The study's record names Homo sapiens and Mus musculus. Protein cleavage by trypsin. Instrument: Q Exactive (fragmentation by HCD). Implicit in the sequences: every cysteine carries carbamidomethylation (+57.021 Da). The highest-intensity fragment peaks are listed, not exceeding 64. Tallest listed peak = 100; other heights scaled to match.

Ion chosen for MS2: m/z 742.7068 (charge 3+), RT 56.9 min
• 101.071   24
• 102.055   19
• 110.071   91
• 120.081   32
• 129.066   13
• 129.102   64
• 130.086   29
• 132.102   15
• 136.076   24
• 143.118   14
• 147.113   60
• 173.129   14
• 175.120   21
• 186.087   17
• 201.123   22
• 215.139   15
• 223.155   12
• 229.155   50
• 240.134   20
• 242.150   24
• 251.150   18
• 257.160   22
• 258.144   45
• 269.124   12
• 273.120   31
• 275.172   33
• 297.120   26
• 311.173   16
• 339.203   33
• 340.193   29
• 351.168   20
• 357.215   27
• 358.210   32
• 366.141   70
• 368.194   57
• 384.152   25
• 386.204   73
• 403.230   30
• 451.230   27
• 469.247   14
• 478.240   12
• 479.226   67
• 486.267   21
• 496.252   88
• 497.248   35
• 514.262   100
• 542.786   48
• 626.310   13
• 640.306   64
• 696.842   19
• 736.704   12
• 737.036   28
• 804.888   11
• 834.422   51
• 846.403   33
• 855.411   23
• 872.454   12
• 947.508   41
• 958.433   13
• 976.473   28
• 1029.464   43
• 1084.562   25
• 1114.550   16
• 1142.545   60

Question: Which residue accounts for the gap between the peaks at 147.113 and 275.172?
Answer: gap=128.059; residue=glutamine (Q); residue mass=128.059

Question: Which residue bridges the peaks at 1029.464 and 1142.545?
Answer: The spacing comes out at 113.081. That corresponds to leucine or isoleucine (L/I), residue mass 113.084.

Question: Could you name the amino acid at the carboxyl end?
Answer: K = lysine.

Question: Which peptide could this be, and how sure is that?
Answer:
  ERQEEQSAAIHISETLEQK	0.99

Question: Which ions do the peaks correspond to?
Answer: 101.071 is immonium Q | 102.055 is a1 | 110.071 is immonium H | 129.102 is y1-18 | 130.086 is y1-17 | 147.113 is y1 | 173.129 is int IS-28 | 201.123 is int IS | 215.139 is int TL | 223.155 is int IH-28 | 251.150 is int IH | 257.160 is y2-18 | 258.144 is y2-17 | 269.124 is b2-17 | 275.172 is y2 | 386.204 is y3-18 | 542.786 is y9^2 | 640.306 is b11^2 | 696.842 is b12^2 | 736.704 is precursor-18^3 | 737.036 is precursor-17^3 | 804.888 is b14^2 | 834.422 is y7 | 846.403 is b15-18^2 | 855.411 is b15^2 | 947.508 is y8 | 958.433 is b8 | 976.473 is b17^2 | 1029.464 is b9 | 1084.562 is y9 | 1114.550 is a10 | 1142.545 is b10

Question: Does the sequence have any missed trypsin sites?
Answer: 1 found, after R2.

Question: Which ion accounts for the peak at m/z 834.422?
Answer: The peak at m/z 834.422 is the ion y7, which here means the last 7 residues (SETLEQK), charge 1+.